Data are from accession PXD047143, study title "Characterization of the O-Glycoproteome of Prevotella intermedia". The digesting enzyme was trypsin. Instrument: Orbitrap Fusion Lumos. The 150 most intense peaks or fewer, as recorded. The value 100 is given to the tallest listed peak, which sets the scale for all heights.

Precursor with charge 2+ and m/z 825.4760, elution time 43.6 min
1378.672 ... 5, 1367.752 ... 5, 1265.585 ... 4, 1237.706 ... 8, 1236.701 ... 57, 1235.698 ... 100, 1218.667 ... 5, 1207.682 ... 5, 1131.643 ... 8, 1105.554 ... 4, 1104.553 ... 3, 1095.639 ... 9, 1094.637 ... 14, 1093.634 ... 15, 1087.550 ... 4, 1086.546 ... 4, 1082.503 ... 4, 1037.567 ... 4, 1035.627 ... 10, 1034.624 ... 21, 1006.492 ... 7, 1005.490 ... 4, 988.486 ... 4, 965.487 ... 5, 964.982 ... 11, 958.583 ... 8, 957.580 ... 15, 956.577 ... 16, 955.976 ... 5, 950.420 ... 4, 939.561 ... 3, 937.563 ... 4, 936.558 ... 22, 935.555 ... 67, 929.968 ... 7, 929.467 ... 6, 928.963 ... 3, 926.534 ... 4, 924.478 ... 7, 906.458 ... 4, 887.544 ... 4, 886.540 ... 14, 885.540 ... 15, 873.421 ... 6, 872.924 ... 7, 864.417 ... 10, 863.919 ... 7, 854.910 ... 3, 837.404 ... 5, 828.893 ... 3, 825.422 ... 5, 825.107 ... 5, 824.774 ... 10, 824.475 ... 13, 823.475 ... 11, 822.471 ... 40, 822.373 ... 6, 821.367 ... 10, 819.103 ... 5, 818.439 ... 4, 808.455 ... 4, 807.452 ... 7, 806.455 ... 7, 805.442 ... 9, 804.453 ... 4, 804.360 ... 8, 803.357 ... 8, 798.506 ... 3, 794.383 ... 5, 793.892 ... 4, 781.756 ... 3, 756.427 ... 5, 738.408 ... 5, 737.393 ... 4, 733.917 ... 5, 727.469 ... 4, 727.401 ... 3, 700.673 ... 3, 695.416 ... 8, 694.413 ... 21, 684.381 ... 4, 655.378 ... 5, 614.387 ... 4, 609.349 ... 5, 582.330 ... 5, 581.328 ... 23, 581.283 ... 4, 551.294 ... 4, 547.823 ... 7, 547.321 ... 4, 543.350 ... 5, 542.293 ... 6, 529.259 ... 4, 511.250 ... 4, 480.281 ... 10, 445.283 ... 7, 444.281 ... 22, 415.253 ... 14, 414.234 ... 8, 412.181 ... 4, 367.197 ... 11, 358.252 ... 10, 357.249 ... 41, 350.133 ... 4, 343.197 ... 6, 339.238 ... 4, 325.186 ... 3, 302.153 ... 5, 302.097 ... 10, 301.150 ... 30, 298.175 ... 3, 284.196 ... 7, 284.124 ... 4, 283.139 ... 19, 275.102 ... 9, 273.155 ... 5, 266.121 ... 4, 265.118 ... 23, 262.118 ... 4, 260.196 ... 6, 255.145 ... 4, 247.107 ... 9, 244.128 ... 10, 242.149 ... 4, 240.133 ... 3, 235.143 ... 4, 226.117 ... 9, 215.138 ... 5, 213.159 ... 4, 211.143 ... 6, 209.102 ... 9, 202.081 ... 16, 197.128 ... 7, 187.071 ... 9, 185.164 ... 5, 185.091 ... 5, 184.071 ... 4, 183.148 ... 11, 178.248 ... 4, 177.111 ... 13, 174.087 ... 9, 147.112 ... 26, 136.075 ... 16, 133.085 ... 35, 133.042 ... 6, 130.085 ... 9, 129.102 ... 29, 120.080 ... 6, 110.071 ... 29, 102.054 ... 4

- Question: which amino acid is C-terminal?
  Lysine, K.

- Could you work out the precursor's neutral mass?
  Subtract 1.00728 from the m/z and multiply the result by 2: 1648.937 Da.

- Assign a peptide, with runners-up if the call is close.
  IAVC[Carbamidomethyl]IHASALAVSPLK (confidence 99%)

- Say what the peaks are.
  110.071 immonium H; 129.102 y1-18; 130.085 y1-17; 133.042 immonium C(cam); 147.112 y1; 260.196 y2; 284.196 b3; 339.238 y3-18; 357.249 y3; 358.252 y3 13C; 444.281 y4; 445.283 y4 13C; 543.350 y5; 547.321 y11^2; 614.387 y6; 727.469 y7; 798.506 y8; 885.540 y9; 886.540 y9 13C; 887.544 y9 13C2; 956.577 y10; 957.580 y10 13C; 958.583 y10 13C2; 1093.634 y11; 1094.637 y11 13C; 1095.639 y11 13C2

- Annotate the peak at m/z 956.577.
  The peak at m/z 956.577 is y10: the last 10 residues (ASALAVSPLK), charge 1+.

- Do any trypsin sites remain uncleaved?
  No.

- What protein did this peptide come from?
  Outer membrane protein Omp28 (CTM58_08620, A0A2M8TW29), residues 73 to 88; number of other genes with the same peptide: 1.

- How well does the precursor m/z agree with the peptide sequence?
  With a calculated m/z of 825.4740, the error comes to +2.4 ppm.